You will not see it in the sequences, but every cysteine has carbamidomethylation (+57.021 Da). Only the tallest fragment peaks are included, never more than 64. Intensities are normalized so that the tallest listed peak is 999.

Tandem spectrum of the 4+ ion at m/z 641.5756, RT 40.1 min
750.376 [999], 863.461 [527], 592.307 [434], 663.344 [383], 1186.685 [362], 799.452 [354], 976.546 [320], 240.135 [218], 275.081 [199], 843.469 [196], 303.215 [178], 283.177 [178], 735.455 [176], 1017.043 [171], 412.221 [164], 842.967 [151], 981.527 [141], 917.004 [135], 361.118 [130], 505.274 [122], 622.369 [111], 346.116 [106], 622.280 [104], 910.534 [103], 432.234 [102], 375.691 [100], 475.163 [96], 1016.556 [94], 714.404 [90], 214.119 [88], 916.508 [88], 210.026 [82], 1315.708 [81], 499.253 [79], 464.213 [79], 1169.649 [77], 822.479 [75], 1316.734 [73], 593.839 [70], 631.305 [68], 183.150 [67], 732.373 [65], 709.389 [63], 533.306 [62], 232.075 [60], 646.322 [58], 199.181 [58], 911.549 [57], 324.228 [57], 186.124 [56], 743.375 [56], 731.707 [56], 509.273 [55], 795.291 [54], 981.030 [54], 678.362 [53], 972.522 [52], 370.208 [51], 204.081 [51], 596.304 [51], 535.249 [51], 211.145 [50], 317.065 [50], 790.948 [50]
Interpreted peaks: 750.376 is y7, 863.461 is y8, 592.307 is y5, 663.344 is y6, 1186.685 is y11, 799.452 is y15++, 976.546 is y9, 240.135 is b3-H2O, 275.081 is internal-NC, 843.469 is y16++ isotope, 303.215 is y2, 283.177 is internal-PGK, 412.221 is internal-PGKE, 842.967 is y16++, 917.004 is y17++ isotope, 361.118 is internal-CAE, 505.274 is y4, 432.234 is y8++, 375.691 is y7++, 475.163 is internal-NCAE, 214.119 is internal-VN, 916.508 is y17++, 1169.649 is y11-NH3, 593.839 is y11++, 183.150 is internal-PI-CO, 533.306 is y15+++, 232.075 is internal-CA, 646.322 is y6-NH3, 324.228 is internal-PIL, 186.124 is internal-GK, 509.273 is internal-PGKEP, 981.030 is y18++, 370.208 is internal-SPGK, 204.081 is internal-CA-CO, 211.145 is internal-PI
Leading candidate: GTVNCAEFSPGKEPILLSASSDRK (prob. 99%)
Modified residues: only the fixed ones
Formula: C109H179N31O38S
Error: -0.6 ppm
Matched intensity: 73%
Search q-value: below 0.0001
Order taken from the database: G1-A6, P10-E13, P14-I15, S21-D22, R23-K24

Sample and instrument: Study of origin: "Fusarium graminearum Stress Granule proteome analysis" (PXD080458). Sample organism: Fusarium graminearum. The study characterises heat shock-induced stress granule-like structures in the wheat pathogen Fusarium graminearum, using purification followed by RNA-seq and proteomics. Proteins in the stress granule-enriched fraction were compared with whole-cell lysate under heat shock to find putative stress granule components, such as the mRNA export factor FgYra1. Experimental condition: extract: stress granule-enriched fraction. Digestion was done with trypsin. Instrument = Q Exactive.